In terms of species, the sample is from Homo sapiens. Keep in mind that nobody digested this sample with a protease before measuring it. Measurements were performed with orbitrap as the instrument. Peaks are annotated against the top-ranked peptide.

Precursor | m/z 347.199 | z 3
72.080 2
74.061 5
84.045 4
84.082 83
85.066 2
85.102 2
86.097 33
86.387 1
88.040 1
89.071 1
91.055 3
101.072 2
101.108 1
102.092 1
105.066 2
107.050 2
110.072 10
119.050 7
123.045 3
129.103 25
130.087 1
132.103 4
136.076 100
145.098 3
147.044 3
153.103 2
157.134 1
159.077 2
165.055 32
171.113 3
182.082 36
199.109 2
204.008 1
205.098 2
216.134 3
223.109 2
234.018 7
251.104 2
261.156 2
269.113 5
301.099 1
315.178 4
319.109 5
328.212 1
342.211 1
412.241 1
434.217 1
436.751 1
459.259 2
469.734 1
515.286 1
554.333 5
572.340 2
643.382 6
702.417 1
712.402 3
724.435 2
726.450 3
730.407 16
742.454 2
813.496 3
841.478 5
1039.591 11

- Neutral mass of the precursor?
  By the relation M = (m/z − 1.00728) × 3, M is 1038.575 Da.

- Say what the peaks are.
  imm. K-NH3 84.082, imm. L/I 86.097, imm. D 88.040, a1 101.108, imm. Y 136.076, y1 182.082, b2-NH3 199.109, b2 216.134, y2-H2O 251.104, y2 269.113, b6-NH3(2+) 342.211, b4 459.259, b8-NH3 841.478

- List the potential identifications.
  KSKDKIASY
Confidence in the match: secure, 99%

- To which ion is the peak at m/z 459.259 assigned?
  It is b4 at m/z 459.259: the first 4 residues (KSKD), charge 1+.